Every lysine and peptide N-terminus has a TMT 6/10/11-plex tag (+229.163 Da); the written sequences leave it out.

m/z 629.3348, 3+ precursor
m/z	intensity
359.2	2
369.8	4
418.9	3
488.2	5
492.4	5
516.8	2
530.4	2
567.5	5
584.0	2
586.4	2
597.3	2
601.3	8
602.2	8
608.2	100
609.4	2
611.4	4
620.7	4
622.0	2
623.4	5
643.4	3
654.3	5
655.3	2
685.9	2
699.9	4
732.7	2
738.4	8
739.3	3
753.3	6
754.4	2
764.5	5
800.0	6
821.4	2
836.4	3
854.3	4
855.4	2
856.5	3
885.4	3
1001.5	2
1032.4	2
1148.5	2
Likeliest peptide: GFGYVTFM[+15.9949]HLEALR
Estimated confidence: 0.99
PTMs: oxidation on M8; Molecular formula: C85[13C]4H133N20[15N]O22S; Calculated mass: 1884.9759 Da; Share of listed intensity explained: 79%; Bonds covered: 10 of 13; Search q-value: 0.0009; From protein: TNF receptor-associated factor 6 (TRAF6, Q9Y4K3); Organism: Homo sapiens; Measured neutral mass: 1884.983 Da; Residues whose order the peaks leave open: G1-Y4
Assigned peaks: 359.2 is y3, 369.8 is y6^2, 488.2 is y4, 516.8 is y8^2, 567.5 is y9^2, 601.3 is y5, 608.2 is y10-H2O^2 or y10-NH3^2, 643.4 is b9^2, 654.3 is b4, 655.3 is b4 isotope, 699.9 is b10^2, 738.4 is y6, 739.3 is y6 isotope, 753.3 is b5, 754.4 is b5 isotope, 764.5 is b11^2, 800.0 is b12^2, 836.4 is b6-H2O, 854.3 is b6, 855.4 is b6 isotope, 856.5 is b13^2, 885.4 is y7, 1001.5 is b7, 1148.5 is b8

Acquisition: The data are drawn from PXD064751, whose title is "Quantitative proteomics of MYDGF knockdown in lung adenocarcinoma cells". The sample analysed here came from Homo sapiens. The peptides result from digestion with trypsin. These are CID spectra acquired on Orbitrap Fusion Lumos. Fragments were measured at unit resolution, so match them within 0.5 m/z.